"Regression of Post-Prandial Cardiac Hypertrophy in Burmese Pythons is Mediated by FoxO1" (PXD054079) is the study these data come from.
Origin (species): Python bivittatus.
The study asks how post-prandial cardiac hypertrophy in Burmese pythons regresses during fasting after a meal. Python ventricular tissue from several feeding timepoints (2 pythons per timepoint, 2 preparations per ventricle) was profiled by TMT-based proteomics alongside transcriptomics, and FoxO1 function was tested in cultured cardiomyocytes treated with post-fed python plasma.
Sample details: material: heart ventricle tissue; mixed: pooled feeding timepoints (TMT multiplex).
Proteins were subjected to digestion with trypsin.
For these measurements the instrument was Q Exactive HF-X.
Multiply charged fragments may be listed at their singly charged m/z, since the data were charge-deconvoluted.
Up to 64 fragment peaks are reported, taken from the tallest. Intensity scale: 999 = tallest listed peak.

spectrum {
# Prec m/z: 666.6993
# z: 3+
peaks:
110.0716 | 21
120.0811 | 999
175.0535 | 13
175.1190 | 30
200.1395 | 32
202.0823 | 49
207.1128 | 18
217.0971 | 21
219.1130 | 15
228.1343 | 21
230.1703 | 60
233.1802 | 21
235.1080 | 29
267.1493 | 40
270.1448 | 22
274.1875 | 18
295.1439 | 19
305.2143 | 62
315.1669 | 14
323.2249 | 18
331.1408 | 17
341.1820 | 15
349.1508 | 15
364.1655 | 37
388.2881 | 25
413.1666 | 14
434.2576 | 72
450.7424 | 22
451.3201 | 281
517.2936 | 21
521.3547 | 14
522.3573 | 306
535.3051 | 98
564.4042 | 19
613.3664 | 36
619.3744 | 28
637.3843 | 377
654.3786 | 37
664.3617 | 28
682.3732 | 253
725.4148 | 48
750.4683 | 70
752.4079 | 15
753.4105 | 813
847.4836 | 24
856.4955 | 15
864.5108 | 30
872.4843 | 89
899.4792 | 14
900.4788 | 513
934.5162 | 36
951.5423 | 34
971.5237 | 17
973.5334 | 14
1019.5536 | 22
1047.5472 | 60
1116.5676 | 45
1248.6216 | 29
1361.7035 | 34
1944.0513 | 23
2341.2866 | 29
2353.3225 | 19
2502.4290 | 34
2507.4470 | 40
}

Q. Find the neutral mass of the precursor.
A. The calculation (m/z − 1.00728) × 3 returns 1997.076 Da.

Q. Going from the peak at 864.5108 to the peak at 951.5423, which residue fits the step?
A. Gap: 87.0315 | Match: serine (S) | Residue mass: 87.0320

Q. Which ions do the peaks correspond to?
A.
  120.0811 imm. F
  753.4105 b4
  900.4788 b5
  637.3843 y3
  522.3573 y2
  451.3201 y1
  682.3732 b3
  535.3051 b2
  872.4843 a5
  434.2576 b1
  750.4683 y4
  305.2143 whole tag
  1047.5472 b6
  202.0823 internal-SN
  725.4148 a4
  1116.5676 b7-18
  267.1493 internal-FF-28
  654.3786 a3
  934.5162 y6-17
  951.5423 y6
  1361.7035 b9
  200.1395 internal-NL-28
  864.5108 y5
  235.1080 internal-FS
  1248.6216 b8
  619.3744 y3-18
  664.3617 b3-18
  847.4836 y5-17
  1019.5536 a6
  517.2936 b2-18
  217.0971 internal-FS-18
  228.1343 internal-NL
  295.1439 internal-FF
  207.1128 internal-FS-28
  331.1408 internal-FSN-18
  219.1130 internal-FA
  349.1508 internal-FSN
  315.1669 internal-SNL

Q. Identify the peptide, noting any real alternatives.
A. {"[TMTpro]-ETFAFFSNLDAK[TMTpro]": "99%"}

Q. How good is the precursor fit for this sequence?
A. By calculation the m/z is 666.6991, which means an error of +0.3 ppm.

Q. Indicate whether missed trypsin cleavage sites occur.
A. The peptide contains none.

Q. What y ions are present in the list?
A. y1, y2, y3, y4, y5 and y6.

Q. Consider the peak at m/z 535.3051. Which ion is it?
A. m/z 535.3051 is assigned as b2, that is, the first 2 residues (ET), charge 1+.